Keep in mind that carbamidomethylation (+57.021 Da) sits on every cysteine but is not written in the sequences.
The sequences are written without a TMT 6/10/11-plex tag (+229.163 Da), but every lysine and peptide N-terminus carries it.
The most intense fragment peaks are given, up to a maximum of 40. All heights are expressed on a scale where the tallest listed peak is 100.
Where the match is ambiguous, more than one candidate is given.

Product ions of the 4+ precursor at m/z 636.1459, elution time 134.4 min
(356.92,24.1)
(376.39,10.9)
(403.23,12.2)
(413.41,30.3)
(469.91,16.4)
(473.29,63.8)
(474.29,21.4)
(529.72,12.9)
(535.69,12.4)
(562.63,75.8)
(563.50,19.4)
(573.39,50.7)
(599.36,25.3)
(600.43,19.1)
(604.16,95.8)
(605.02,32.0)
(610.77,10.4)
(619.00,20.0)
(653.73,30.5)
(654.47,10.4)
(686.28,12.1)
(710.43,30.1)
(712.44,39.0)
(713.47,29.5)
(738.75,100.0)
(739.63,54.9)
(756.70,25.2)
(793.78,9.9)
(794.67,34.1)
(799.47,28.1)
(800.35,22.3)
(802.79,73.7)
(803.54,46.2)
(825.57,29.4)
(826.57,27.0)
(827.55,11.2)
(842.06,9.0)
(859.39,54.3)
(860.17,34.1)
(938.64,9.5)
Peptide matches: {"GVVNLLLQGLVPKPHLETR": "firm, 99%"}
Elemental formula: C111[13C]8H203N29[15N]2O29 | Theoretical neutral mass: 2540.5572 Da | Precursor mass error: -1.1 ppm | Cleavages seen: 7 of 18 | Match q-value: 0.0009 | Organism: Homo sapiens | Measured neutral mass: 2540.554 Da
Ions assigned: 653.73 (y9^2) | 710.43 (y10^2) | 738.75 (y11^2) | 802.79 (y12^2) | 535.69 (y12^3) | 859.39 (y13^2) | 573.39 (y13^3) | 599.36 (b4) | 712.44 (b5) | 825.57 (b6) | 938.64 (b7) | 562.63 (b9^2) | 619.00 (b10^2)

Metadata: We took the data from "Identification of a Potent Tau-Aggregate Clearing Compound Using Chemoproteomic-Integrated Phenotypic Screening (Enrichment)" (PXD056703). Organism(s): Homo sapiens. Sample conditions: strain: SH-SY5Y; material: cell lysate; extract: streptavidin enrichment of probe-labelled proteins. Protease used: trypsin. The mass spectrometer used was Orbitrap Fusion Lumos, with CID as the fragmentation method. Fragment masses are of low resolution, good to about 0.5 m/z.